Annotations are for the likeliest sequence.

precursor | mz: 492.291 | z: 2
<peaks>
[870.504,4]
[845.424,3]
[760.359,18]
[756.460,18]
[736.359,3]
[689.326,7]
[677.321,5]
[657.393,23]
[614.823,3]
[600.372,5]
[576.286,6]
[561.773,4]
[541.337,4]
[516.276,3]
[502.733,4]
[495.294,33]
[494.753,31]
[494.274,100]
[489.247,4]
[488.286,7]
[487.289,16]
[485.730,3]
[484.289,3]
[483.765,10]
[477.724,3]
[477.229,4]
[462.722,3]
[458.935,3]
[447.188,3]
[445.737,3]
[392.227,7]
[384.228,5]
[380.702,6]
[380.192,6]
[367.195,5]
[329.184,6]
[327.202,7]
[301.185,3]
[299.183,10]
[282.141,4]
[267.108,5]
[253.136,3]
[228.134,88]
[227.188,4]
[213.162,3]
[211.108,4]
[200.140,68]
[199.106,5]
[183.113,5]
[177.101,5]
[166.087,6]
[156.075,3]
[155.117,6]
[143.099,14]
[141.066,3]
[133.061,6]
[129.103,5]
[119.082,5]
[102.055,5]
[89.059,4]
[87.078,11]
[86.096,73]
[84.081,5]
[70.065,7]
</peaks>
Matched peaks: 70.065 imm P | 84.081 imm K-NH3 | 86.096 imm L/I | 129.103 y1-H2O | 200.140 a2 | 211.108 b2-NH3 | 228.134 b2 | 327.202 b3 | 367.195 b4-NH3 | 384.228 b4 | 487.289 y5 | 600.372 y6 | 657.393 y7 | 756.460 y8 | 870.504 y9
Putative peptide: INVGIGSPVK [0.90]
Molecular formula: C44H78N12O13 | Protein: Oxaloacetate decarboxylase alpha chain (oadA, G4SZ92) | Residues: 540-549 | Species: Methylotuvimicrobium alcaliphilum | Observed mass: 982.567 Da | Order not fixed by the main ion series: G6-K10

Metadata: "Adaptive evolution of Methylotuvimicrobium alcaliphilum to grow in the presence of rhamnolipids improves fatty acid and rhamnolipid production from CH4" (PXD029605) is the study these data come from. This sample is of Methylotuvimicrobium alcaliphilum 20Z origin. Recorded for this sample: material: cells; medium: Pi medium with methane. Enzyme used for proteolysis: trypsin. Mass spectrometer used: 6550 iFunnel Q-TOF LC/MS.